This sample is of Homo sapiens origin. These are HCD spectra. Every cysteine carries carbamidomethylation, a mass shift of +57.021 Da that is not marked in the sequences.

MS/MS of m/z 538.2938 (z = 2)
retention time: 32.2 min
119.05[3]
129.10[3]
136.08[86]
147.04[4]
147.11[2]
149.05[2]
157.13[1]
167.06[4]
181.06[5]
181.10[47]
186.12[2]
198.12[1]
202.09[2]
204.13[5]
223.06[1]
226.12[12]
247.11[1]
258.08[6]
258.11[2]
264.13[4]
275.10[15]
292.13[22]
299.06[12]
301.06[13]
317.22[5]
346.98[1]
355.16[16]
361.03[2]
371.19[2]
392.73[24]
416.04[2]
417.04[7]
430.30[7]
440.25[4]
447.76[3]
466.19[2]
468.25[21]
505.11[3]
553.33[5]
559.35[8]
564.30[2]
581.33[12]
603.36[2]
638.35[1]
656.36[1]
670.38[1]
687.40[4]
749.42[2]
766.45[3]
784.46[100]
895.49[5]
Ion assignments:
y1	147.11
y2	204.13
y3	317.22
y4	430.30
y5	559.35
y6	687.40
y7	784.46
y7 2+	392.73
b2	292.13
y1-H2O	129.10
y2-H2O	186.12
y6-NH3	670.38
y7-H2O	766.45
y8-NH3	895.49
y8-H2O 2+	447.76
b2-NH3	275.10
a2	264.13
internal QP-CO	198.12
internal QP	226.12
internal QE	258.11
internal PQE	355.16
internal QEL	371.19
internal PQEL	468.25
internal PQELL	581.33
internal PQELLG	638.35
Imm-Y	136.08
Candidates, best first:
1. YQPQELLGK 0.99
Mods: none | Monoisotopic mass: 1074.5710 Da | Precursor mass error: +1.9 ppm | Intensity explained: 73% | Source protein: Aryl hydrocarbon receptor nuclear translocator (ARNT, P27540) | Position in protein: 386-394 | Order taken from the database: Y1-Q2